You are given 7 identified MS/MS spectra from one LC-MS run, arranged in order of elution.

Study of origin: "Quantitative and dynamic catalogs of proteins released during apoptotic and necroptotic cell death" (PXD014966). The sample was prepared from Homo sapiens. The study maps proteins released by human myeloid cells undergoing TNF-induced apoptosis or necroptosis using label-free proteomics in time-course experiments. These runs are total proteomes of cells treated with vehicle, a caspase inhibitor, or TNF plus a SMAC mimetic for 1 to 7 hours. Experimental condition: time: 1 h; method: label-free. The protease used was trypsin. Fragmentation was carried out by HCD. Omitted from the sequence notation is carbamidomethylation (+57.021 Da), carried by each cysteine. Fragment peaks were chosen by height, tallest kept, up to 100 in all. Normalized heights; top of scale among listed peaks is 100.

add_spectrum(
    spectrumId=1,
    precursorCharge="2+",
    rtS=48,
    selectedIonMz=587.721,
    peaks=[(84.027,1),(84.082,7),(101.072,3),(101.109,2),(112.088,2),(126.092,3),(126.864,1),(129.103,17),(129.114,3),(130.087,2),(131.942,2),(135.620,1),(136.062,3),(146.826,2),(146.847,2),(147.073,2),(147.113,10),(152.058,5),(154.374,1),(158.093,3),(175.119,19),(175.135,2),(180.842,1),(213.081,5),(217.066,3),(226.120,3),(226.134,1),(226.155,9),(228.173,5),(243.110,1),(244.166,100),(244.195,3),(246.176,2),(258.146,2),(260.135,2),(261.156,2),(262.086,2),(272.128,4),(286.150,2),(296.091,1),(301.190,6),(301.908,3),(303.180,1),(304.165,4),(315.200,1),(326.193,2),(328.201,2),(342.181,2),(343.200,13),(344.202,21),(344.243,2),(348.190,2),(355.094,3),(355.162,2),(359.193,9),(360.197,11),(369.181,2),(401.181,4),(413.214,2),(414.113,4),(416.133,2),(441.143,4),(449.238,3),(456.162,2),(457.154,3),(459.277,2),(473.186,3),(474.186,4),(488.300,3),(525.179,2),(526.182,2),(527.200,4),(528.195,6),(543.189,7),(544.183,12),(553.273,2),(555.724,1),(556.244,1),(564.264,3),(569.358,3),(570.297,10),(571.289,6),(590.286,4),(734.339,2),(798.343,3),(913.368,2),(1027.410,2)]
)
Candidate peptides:
1. M(+15.99)NDSM(+15.99)DTSNK 0.90
Formula: C42H71N13O22S2
Source protein: Retinoblastoma-associated protein (RB1, P06400)
Observed mass: 1173.427 Da
Annotated peaks: 129.10 is y1-H2O; 147.11 is y1; 84.08 is Imm-K-NH3; 798.34 is y7; 449.24 is y4; 564.26 is y5; 101.11 is Imm-K; 130.09 is y1-NH3; 261.16 is y2; 348.19 is y3; 262.09 is b2; 734.34 is y7-CH4SO; 1027.41 is y9; 913.37 is y8; 555.72 is prec-CH4SO++

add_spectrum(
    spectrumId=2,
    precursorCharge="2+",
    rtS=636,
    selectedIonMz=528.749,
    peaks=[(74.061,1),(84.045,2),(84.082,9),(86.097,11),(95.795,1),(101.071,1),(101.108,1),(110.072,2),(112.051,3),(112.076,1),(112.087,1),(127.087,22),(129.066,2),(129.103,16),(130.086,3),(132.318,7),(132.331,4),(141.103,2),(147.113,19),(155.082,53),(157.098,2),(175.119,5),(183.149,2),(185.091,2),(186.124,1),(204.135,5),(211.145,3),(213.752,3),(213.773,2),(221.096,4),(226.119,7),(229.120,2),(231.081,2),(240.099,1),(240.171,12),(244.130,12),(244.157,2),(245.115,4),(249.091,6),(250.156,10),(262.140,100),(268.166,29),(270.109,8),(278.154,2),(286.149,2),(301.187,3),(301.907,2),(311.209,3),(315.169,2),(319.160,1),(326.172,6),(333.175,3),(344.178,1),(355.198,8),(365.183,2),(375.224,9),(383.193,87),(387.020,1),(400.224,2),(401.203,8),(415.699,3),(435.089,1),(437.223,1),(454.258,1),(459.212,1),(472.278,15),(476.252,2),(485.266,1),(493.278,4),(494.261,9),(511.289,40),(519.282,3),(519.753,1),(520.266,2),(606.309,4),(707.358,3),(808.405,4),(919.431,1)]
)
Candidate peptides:
1. M(+15.99)TTTSSVEGK 0.90
Formula: C41H73N11O19S
Observed mass: 1055.483 Da
Annotated peaks: 147.11 is y1; 129.10 is y1-H2O; 84.08 is Imm-K-NH3; 249.09 is b2; 204.14 is y2; 606.31 is y6; 221.10 is a2; 808.41 is y8; 130.09 is y1-NH3; 707.36 is y7; 519.28 is y5; 333.18 is y3; 315.17 is y3-H2O; 231.08 is b2-H2O; 84.05 is Imm-E-H2O; 185.09 is b2-CH4SO; 186.12 is y2-H2O; 101.11 is Imm-K; 74.06 is Imm-T

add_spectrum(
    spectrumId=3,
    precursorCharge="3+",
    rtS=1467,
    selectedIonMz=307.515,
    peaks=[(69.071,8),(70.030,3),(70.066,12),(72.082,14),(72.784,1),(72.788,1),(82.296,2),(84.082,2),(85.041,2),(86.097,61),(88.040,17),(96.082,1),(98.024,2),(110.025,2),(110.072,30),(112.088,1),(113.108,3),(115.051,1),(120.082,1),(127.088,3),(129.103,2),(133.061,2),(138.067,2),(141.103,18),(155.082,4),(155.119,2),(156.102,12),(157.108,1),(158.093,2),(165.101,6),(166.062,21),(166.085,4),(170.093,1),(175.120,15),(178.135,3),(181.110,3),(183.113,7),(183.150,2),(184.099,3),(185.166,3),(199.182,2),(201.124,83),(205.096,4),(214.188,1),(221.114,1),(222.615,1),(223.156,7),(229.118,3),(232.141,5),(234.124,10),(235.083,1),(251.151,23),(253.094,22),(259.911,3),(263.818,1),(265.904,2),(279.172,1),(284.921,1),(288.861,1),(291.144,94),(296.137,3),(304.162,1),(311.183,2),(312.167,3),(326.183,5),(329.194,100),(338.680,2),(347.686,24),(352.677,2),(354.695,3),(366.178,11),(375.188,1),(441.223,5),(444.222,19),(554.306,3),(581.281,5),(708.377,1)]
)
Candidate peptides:
1. VLGPIHER 0.99
Formula: C41H69N13O11
Source protein: UDP-N-acetylglucosamine--dolichyl-phosphate N-acetylglucosaminephosphotransferase (DPAGT1, Q9H3H5)
Observed mass: 919.523 Da
Annotated peaks: 86.10 is Imm-L/I; 110.07 is Imm-H; 175.12 is y1; 72.08 is Imm-V; 70.07 is Imm-P; 441.22 is y3; 326.18 is y5++; 354.70 is y6++; 554.31 is y4; 185.17 is a2; 158.09 is y1-NH3; 112.09 is Imm-R-NH3; 304.16 is y2; 221.11 is y3++; 157.11 is y1-H2O; 708.38 is y6

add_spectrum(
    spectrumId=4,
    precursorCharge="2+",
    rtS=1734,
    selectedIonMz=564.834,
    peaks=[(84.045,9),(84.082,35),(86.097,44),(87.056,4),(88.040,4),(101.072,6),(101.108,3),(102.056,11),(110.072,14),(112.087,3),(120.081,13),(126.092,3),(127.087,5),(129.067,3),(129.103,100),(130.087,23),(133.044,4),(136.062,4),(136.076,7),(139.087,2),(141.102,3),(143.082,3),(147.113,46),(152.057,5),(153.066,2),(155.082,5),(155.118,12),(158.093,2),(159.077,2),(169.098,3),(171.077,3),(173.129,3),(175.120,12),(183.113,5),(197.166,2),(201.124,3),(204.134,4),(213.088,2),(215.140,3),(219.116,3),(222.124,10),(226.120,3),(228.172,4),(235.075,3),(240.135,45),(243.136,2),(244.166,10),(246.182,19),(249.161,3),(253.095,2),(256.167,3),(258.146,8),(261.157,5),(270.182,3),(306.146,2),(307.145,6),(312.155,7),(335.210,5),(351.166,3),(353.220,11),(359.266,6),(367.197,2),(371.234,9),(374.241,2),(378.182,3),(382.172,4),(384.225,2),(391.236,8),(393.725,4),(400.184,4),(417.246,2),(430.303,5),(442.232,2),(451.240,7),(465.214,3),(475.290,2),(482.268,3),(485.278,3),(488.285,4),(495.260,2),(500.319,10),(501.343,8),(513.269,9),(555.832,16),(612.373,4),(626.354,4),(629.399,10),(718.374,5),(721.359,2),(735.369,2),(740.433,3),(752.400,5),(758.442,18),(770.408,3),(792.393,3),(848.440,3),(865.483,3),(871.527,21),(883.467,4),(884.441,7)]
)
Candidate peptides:
1. EKLEQAAIVK 0.99
Formula: C50H89N13O16
Source protein: Peptidyl-prolyl cis-trans isomerase FKBP5 (FKBP5, Q13451)
Observed mass: 1127.653 Da
Annotated peaks: 129.10 is y1-H2O; 147.11 is y1; 240.14 is b2-H2O; 86.10 is Imm-L/I; 84.08 is Imm-K-NH3; 130.09 is y1-NH3; 871.53 is y8; 246.18 is y2; 758.44 is y7; 555.83 is prec-H2O++; 102.06 is a1; 353.22 is b3-H2O; 500.32 is y9++; 629.40 is y6; 84.05 is Imm-E-H2O; 371.23 is b3; 258.15 is b2; 501.34 is y5; 359.27 is y3; 101.07 is Imm-Q; 430.30 is y4; 752.40 is b7-H2O; 612.37 is y6-NH3; 400.18 is internal-EQAA; 228.17 is y2-H2O; 256.17 is internal-AAI; 740.43 is y7-H2O; 215.14 is internal-LE-CO; 101.11 is Imm-K; 865.48 is b8-H2O; 770.41 is b7; 143.08 is internal-AA; 243.14 is internal-LE; 384.23 is internal-QAAI; 442.23 is internal-LEQA

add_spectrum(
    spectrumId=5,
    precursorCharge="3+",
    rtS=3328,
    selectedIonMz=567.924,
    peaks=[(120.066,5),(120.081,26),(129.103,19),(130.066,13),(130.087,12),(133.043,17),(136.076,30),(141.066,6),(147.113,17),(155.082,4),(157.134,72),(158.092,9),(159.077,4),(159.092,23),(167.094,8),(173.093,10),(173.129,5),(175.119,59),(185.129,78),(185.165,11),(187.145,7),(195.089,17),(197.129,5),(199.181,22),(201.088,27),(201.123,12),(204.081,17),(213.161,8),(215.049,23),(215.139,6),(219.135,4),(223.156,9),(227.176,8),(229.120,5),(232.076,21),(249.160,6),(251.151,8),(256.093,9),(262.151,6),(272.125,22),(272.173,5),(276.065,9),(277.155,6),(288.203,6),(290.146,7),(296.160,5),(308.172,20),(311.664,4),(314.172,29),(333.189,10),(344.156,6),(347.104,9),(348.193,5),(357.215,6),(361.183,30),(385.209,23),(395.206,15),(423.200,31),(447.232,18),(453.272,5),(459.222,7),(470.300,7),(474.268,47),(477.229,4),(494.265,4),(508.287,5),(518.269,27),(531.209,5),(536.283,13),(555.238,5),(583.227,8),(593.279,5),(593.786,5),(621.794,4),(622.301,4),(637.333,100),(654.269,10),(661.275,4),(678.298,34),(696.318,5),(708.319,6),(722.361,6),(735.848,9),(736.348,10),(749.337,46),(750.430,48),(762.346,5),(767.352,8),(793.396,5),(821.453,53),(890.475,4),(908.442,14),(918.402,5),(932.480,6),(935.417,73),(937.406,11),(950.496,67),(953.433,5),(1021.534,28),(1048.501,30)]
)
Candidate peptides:
1. ACDLGHIWACANASR 0.99
Formula: C70H108N24O22S2
Source protein: Cytochrome c oxidase assembly factor 7 (COA7, Q96BR5)
Observed mass: 1700.750 Da
Annotated peaks: 935.42 is y8; 175.12 is y1; 749.34 is y7; 678.30 is y6; 423.20 is internal-DLGH; 1048.50 is y9; 518.27 is y5; 159.09 is Imm-W; 232.08 is b2; 308.17 is internal-LGH; 447.23 is y4; 204.08 is a2; 133.04 is Imm-C(cam); 333.19 is y3; 654.27 is b6; 736.35 is y13++ isotope; 735.85 is y13++; 347.10 is b3; 158.09 is y1-NH3; 767.35 is b7; 344.16 is internal-ANAS; 262.15 is y2; 593.79 is y10++ isotope; 953.43 is b8; 593.28 is y10++; 622.30 is y11++ isotope; 661.28 is y6-NH3; 621.79 is y11++
Probably co-isolated: LAEALYIADR/2 at m/z 567.81, with 185.13 is b2; 290.15 is y2; 314.17 is b3; 361.18 is y3; 385.21 is b4; 474.27 is y4; 637.33 is y5; 821.45 is y7; 950.50 is y8; 1021.53 is y9

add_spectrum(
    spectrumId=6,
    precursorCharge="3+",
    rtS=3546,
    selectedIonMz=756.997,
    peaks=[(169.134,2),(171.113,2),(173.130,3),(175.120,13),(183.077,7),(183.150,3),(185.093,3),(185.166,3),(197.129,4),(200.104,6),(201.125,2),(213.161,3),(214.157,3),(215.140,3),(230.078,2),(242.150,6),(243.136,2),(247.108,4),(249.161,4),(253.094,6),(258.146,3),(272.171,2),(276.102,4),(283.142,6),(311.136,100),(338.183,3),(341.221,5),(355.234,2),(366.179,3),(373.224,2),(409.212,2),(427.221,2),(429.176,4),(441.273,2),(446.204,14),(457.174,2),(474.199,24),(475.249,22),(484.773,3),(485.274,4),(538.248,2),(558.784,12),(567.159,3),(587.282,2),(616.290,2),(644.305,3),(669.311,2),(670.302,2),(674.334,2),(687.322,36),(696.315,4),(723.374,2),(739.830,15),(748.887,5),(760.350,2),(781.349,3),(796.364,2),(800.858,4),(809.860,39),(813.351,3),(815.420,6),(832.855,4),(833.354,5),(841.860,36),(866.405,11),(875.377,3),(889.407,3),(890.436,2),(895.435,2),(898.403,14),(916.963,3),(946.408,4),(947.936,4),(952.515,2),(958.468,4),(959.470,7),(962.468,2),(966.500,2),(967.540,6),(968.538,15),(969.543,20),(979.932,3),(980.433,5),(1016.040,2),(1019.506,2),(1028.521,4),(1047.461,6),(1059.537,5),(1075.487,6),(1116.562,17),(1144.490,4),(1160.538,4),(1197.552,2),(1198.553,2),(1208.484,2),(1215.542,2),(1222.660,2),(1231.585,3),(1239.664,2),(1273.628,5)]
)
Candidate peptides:
1. (-17.03)-QAQYLGM(+15.99)SCDGPFKPDHYR 0.99
Formula: C99H141N27O31S2
Source protein: Adenosylhomocysteinase (AHCY, P23526)
Observed mass: 2267.969 Da
Annotated peaks: 311.14 is b3; 809.86 is y14-CH4SO++; 841.86 is y14++; 687.32 is y5; 474.20 is b4; 1116.56 is y9; 739.83 is y12++; 446.20 is a4; 898.40 is y15++; 175.12 is y1; 558.78 is y9++; 866.41 is y15-CH4SO++; 183.08 is b2; 253.09 is internal-DH; 200.10 is internal-AQ; 815.42 is y6; 283.14 is a3; 833.35 is y14-NH3++; 1059.54 is y8; 980.43 is y16++ isotope; 947.94 is y16-CH4SO++; 696.32 is y11++; 832.86 is y14-H2O++; 338.18 is y2; 979.93 is y16++; 1231.59 is y10; 813.35 is y13++; 781.35 is y13-CH4SO++; 644.31 is b6; 587.28 is b5; 373.22 is internal-PFK; 171.11 is internal-LG; 457.17 is b4-NH3; 669.31 is y5-H2O; 670.30 is y5-NH3

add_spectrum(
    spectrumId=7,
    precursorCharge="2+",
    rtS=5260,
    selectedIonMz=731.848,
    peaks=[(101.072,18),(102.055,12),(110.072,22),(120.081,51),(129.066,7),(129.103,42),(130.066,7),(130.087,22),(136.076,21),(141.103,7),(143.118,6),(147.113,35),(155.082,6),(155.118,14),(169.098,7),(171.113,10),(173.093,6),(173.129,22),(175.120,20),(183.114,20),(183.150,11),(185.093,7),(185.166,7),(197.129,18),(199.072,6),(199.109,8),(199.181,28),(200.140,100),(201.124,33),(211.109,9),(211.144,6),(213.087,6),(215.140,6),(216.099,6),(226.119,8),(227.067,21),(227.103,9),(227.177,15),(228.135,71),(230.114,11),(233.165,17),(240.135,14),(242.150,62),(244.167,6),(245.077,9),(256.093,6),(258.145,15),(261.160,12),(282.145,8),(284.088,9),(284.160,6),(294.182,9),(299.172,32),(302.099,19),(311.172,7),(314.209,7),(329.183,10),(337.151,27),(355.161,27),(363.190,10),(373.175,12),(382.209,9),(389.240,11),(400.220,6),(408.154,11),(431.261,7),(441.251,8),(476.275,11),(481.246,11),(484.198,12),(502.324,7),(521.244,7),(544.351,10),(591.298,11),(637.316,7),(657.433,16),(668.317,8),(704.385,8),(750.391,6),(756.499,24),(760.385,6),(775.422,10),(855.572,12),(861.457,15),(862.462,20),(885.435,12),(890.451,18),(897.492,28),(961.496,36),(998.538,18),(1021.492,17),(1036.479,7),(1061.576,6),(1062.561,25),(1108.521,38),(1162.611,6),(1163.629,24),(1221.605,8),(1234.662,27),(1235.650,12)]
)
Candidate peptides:
1. EDGVTPYM(+15.99)IFFK 0.99
Formula: C69H99N13O20S
Source protein: Translationally-controlled tumor protein (TPT1, P13693)
Observed mass: 1461.681 Da
Annotated peaks: 120.08 is Imm-F; 129.10 is y1-H2O; 961.50 is y7; 147.11 is y1; 897.49 is y7-CH4SO; 130.09 is y1-NH3; 227.07 is b2-H2O; 136.08 is Imm-Y; 302.10 is b3; 998.54 is y8-CH4SO; 102.06 is a1; 481.25 is y7++; 245.08 is b2; 294.18 is y2; 284.09 is b3-H2O; 441.25 is y3
Probably co-isolated: GALLSMDALDLTDK/2 at m/z 731.87, with 129.07 is b2; 242.15 is b3; 363.19 is y3; 476.28 is y4; 591.30 is y5; 704.39 is y6; 775.42 is y7; 890.45 is y8; 1021.49 is y9; 1108.52 is y10; 1221.61 is y11